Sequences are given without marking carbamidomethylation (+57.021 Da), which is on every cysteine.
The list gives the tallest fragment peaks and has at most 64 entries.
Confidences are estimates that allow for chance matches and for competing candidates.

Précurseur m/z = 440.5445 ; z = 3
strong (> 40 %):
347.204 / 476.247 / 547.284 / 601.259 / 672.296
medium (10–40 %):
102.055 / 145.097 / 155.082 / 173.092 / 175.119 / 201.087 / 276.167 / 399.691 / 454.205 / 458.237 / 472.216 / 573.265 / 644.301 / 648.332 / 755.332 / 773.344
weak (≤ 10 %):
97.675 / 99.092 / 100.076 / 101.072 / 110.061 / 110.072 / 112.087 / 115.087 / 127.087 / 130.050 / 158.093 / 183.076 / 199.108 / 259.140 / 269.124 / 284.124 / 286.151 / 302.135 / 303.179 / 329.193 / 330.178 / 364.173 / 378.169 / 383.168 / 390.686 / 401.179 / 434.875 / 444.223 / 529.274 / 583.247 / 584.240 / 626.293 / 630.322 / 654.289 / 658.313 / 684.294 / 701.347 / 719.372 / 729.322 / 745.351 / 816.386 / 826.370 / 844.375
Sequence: ERDAEATAEATR
Confidence: firm
Elemental formula: C51H86N18O23 | Calculated monoisotopic mass: 1318.6113 Da | Error: +0.3 ppm | Explained intensity: 90% | Order not shown by the fragments: E1-R2
Fragment ions: 175.12 = y1 | 276.17 = y2 | 347.20 = y3 | 476.25 = y4 | 547.28 = y5 | 648.33 = y6 | 719.37 = y7 | 286.15 = b2 | 401.18 = b3 | 472.22 = b4 | 601.26 = b5 | 672.30 = b6 | 773.34 = b7 | 844.38 = b8 | 158.09 = y1-NH3 | 259.14 = y2-NH3 | 329.19 = y3-H2O | 330.18 = y3-NH3 | 458.24 = y4-H2O | 529.27 = y5-H2O | 630.32 = y6-H2O | 269.12 = b2-NH3 | 383.17 = b3-H2O | 454.21 = b4-H2O | 583.25 = b5-H2O | 654.29 = b6-H2O | 755.33 = b7-H2O | 378.17 = b7-H2O^2+ | 826.37 = b8-H2O | 102.06 = a1 | 444.22 = a4 | 573.27 = a5 | 644.30 = a6 | 745.35 = a7 | 816.39 = a8 | 145.10 = internal-AT-CO | 155.08 = internal-AT-H2O | 173.09 = internal-AT | 183.08 = internal-AE-H2O | 201.09 = internal-AE | 284.12 = internal-EAT-H2O | 302.14 = internal-EAT | 112.09 = immonium R-NH3

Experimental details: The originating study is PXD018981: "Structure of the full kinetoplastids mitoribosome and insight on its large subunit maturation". Organisms in this study: Leishmania tarentolae and Trypanosoma cruzi cruzi. Cleaved with trypsin. Mass spectrometer: Q Exactive. Fragmentation method: HCD.